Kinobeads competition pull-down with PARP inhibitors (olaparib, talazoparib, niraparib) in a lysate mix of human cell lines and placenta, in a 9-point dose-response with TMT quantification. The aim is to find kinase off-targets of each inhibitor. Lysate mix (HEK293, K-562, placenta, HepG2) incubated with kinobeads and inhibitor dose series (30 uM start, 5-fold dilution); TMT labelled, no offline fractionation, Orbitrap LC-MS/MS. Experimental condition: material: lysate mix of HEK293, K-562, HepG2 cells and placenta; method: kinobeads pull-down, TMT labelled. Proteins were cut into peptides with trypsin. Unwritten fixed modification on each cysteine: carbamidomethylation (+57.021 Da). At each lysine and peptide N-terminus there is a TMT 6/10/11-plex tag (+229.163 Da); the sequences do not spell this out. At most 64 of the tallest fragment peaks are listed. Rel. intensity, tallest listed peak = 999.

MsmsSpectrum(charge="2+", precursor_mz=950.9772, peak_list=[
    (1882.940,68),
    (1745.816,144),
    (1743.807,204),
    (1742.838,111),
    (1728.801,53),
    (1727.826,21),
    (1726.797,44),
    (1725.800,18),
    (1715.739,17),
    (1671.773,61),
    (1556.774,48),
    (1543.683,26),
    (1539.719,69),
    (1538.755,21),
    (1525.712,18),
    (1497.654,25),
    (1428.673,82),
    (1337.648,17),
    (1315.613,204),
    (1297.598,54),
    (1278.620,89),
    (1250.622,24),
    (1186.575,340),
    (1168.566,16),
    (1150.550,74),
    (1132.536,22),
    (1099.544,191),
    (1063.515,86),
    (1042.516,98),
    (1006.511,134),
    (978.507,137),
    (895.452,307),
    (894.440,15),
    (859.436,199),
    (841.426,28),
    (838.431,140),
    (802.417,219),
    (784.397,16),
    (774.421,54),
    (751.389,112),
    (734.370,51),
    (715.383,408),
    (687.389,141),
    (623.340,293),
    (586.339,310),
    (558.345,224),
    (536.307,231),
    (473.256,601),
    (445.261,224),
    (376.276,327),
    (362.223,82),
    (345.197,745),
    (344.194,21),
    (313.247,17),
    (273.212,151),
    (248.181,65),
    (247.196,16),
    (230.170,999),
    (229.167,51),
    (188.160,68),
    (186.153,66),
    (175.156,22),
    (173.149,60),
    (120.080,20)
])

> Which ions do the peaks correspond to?
y1+ +K 376.276, y2+ +C 536.307, y3+ +S 623.340, y4+ +Q 751.389, y5+ +S 838.431, y6+ +G 895.452, y7+ +F 1042.516, y8+ +G 1099.544, y9+ +S 1186.575, y10+ +E 1315.613, y12+ +QL 1556.774, b1+ +D 345.197, b2+ +Q 473.256, b3+ +L 586.339, b4+ +E 715.383, b5+ +S 802.417, b6+ +G 859.436, b7+ +F 1006.511, b8+ +G 1063.515, b9+ +S 1150.550, b10+ +Q 1278.620, y4-NH3+ 734.370, y9-H2O+ 1168.566, y10-H2O+ 1297.598, y12-H2O+ 1538.755, y12-NH3+ 1539.719, b5-H2O+ 784.397, b6-H2O+ 841.426, b9-H2O+ 1132.536, a2+ 445.261, a3+ 558.345, a4+ 687.389, a5+ 774.421, a7+ 978.507, a10+ 1250.622, imm(F) 120.080, tag ion 230.170

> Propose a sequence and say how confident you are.
1. DQLESGFGSQSCK	0.99

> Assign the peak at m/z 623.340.
m/z 623.340 represents y3+, namely the last 3 residues (SCK), charge 1+.